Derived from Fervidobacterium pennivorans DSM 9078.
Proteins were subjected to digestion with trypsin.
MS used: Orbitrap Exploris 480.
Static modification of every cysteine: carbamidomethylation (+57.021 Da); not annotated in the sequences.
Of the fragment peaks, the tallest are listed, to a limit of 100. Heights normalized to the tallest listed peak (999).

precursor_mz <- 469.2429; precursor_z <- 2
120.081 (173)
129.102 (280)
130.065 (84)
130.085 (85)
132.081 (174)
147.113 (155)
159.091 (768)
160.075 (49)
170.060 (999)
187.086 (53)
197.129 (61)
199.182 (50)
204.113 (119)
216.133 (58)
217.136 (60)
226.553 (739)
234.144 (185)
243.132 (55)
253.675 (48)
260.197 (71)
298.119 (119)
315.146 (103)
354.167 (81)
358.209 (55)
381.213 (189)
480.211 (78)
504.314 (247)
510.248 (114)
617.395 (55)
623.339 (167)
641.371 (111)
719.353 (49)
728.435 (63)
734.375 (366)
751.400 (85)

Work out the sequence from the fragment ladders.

For precursor m/z 469.2429 and charge 2+: neutral mass 936.471 Da.

y series read C-terminus first; origin at water plus a proton (19.018):
y1 147.113: +128.095 = K
y2 234.144: +87.031 = S
y3 381.213: +147.069 = F
y4 510.248: +129.035 = E
y5 623.339: +113.091 = L/I
y6 751.400: +128.061 = Q
What is left from the last y ion to MH+: 186.08 = W

Matched peptide: WQIEFSK. Calculated mass: 936.471 Da. Caveat: nothing in these steps tells L from I.

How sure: 0.99
Identified fragments:
120.081,imm F
129.102,y1-H2O
130.085,y1-NH3
147.113,y1
159.091,imm W
216.133,y2-H2O
234.144,y2
243.132,int(IE)
298.119,b2-NH3
315.146,b2
381.213,y3
510.248,y4
623.339,y5
734.375,y6-NH3
751.400,y6